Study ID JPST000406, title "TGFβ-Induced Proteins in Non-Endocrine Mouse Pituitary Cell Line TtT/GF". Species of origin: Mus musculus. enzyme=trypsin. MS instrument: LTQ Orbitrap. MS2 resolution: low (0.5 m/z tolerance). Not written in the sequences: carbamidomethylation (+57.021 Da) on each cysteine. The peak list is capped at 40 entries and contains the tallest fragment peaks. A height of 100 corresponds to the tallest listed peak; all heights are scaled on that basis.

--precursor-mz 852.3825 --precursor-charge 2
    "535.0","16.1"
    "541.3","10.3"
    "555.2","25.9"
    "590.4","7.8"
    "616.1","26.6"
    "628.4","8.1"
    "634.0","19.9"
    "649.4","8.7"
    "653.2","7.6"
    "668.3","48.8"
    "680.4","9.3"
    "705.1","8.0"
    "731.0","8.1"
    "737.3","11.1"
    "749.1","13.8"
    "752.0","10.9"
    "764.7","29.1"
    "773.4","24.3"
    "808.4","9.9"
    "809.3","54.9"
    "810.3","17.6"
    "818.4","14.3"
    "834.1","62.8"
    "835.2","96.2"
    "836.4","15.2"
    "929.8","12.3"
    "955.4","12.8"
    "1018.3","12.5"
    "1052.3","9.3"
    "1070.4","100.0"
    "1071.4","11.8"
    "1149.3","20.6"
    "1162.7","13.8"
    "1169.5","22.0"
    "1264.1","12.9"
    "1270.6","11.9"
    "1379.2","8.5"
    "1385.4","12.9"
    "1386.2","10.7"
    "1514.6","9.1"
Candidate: SACDTVDTWLDDTAK[+6.0201]
Estimated confidence: very strong, 99%
PTMs: a heavy SILAC label on K15 | Theoretical neutral mass: 1702.7452 Da | Precursor error: +3.1 ppm | Explained intensity: 54% | Bond coverage: 10 of 14 | Protein match: Cytoplasmic dynein 1 heavy chain 1 (Dync1h1, Q9JHU4) | Position in protein: 4212-4226 | Organism: Mus musculus | Order not fixed by the main ion series: T8-W9, T13-K15
Interpreted peaks: {"555.2": "y5+", "668.3": "y6+", "955.4": "y8+", "1070.4": "y9+", "1169.5": "y10+", "1270.6": "y11+", "1385.4": "y12+", "773.4": "y13++", "809.3": "y14++", "535.0": "b5+", "634.0": "b6+", "749.1": "b7+", "1149.3": "b10+", "1379.2": "b12+", "1052.3": "y9-H2O+", "616.1": "b6-H2O+", "731.0": "b7-H2O+", "1018.3": "b9-H2O+", "1071.4": "y9+ isotope"}